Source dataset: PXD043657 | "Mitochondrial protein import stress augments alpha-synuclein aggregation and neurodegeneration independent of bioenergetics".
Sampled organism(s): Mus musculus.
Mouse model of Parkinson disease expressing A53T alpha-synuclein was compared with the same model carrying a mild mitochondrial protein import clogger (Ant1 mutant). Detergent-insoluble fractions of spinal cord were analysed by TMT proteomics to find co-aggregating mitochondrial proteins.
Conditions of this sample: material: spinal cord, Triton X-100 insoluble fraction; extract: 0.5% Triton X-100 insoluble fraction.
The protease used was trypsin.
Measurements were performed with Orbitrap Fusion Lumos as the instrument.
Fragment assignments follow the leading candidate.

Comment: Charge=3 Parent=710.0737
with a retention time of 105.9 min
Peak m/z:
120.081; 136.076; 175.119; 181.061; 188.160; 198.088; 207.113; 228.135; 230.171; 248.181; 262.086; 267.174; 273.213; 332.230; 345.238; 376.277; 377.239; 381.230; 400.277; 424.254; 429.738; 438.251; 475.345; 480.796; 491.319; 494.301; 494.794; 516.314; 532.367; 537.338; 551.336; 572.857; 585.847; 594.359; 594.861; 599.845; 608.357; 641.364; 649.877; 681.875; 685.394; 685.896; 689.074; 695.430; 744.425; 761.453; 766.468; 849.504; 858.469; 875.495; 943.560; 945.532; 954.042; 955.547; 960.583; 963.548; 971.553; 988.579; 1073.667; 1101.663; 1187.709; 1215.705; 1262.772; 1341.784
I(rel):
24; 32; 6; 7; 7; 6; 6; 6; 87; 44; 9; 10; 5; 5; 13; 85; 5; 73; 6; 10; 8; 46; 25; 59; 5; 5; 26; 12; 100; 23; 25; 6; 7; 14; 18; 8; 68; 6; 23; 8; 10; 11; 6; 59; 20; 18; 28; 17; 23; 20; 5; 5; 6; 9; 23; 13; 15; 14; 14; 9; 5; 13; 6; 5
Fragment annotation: 376.28 is y1, 475.35 is y2, 532.37 is y3, 695.43 is y4, 766.47 is y5, 377.24 is b1, 267.17 is b2^2+, 761.45 is b4, 381.23 is b4^2+, 875.50 is b5, 438.25 is b5^2+, 988.58 is b6, 494.79 is b6^2+, 1101.66 is b7, 551.34 is b7^2+, 1215.71 is b8, 608.36 is b8^2+, 681.88 is b9^2+, 849.50 is y6-CH4SO, 963.55 is y7-CH4SO, 516.31 is b2-NH3, 744.43 is b4-NH3, 858.47 is b5-NH3, 429.74 is b5-NH3^2+, 971.55 is b6-NH3, 599.85 is b8-NH3^2+, 960.58 is a6, 1073.67 is a7, 1187.71 is a8, 228.14 is NL internal, 262.09 is NM[Oxidation] internal, 120.08 is imm. F, 136.08 is imm. Y, 230.17 is tag ion
Proposed sequence: [TMT6plex]-FRLDNLLNM[Oxidation]AYGVK[TMT6plex] (very high, 99%)
PTMs: a TMT 6/10/11-plex tag on the N-terminus, oxidation on M9 and a TMT 6/10/11-plex tag on K14 | Bonds covered: 12 of 13 | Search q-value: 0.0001 | Precursor neutral mass: 2127.199 Da